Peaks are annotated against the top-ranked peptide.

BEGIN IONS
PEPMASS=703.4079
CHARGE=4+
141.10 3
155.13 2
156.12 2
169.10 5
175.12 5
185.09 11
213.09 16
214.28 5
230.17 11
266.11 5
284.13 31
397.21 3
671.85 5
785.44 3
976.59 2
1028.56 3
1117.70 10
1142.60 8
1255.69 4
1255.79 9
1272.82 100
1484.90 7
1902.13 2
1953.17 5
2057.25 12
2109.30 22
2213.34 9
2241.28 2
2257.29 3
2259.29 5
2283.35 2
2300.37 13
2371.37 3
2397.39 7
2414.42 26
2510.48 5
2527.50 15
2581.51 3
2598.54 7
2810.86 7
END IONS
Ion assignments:
* 175.12 = y1
* 1272.82 = y7
* 1484.90 = y9
* 2057.25 = y12
* 2213.34 = y14
* 2300.37 = y15
* 2414.42 = y16
* 2527.50 = y17
* 2598.54 = y18
* 213.09 = b2
* 284.13 = b3
* 397.21 = b4
* 1255.79 = y7-NH3
* 1953.17 = y11-NH3
* 2283.35 = y15-NH3
* 2397.39 = y16-NH3
* 2510.48 = y17-NH3
* 2581.51 = y18-NH3
* 266.11 = b3-H2O
* 185.09 = a2
* 141.10 = internal PA-CO
* 169.10 = internal PA
* 230.17 = intact tag
Best hit: DPALNSGVSQK[TMT6plex]PDPAK[TMT6plex]TK[TMT6plex]NR
Certainty: highly likely
Theoretical neutral mass: 2809.6019 Da
Mass error: +0.2 ppm
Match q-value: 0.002
Protein match: DNA topoisomerase 2-alpha (TOP2A, P11388)
Organism: Homo sapiens
Precursor neutral mass: 2809.602 Da

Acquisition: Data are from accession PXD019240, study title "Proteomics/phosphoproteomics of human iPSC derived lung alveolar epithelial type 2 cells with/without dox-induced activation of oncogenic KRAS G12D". Sample source (organism): Homo sapiens. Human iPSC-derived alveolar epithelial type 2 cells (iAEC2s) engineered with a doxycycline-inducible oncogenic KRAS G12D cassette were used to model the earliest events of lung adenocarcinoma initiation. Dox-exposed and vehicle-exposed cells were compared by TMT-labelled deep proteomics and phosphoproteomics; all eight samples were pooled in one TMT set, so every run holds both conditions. Sample conditions: strain: iPSC line with NKX2-1 GFP and SFTPC tdTomato reporters; material: iPSC-derived alveolar epithelial type 2 cells; genotype: doxycycline-inducible KRAS G12D in AAVS1; extract: whole proteome; tmt mix: doxycycline vs vehicle. Digest: trypsin. Source instrument: Q Exactive HF-X. Peaks come from MaxQuant's processed lists, in which most multiply charged fragments are given as 1+.